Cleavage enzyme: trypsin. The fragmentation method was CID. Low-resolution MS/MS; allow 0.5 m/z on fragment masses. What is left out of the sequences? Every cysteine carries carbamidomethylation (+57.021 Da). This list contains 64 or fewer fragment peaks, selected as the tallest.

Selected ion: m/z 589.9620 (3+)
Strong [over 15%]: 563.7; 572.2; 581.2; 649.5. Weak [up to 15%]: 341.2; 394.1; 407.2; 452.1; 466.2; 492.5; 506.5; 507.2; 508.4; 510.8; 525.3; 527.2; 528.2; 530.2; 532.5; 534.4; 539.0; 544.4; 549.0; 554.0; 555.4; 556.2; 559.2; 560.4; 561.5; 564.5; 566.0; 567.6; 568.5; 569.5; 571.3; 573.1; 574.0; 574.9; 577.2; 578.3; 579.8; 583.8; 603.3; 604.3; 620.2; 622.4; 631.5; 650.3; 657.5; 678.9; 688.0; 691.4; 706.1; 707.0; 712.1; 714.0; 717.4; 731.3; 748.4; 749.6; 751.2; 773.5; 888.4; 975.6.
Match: TLHDTFSAFGAILSCK
Conf.: confident, 99%
Formula: C79H122N20O24S
Precursor error: -1.1 ppm
Matched intensity: 18%
Backbone bonds with an ion: 5 of 15
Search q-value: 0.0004
Assigned peaks:
y3	394.1
y4	507.2
y6	691.4
y7	748.4
b11(2+)	574.9
b12(2+)	631.5
b13(2+)	688.0
y5-NH3	603.3
b13-H2O(2+)	678.9
y4 iso1	508.4
y5-NH3 iso1	604.3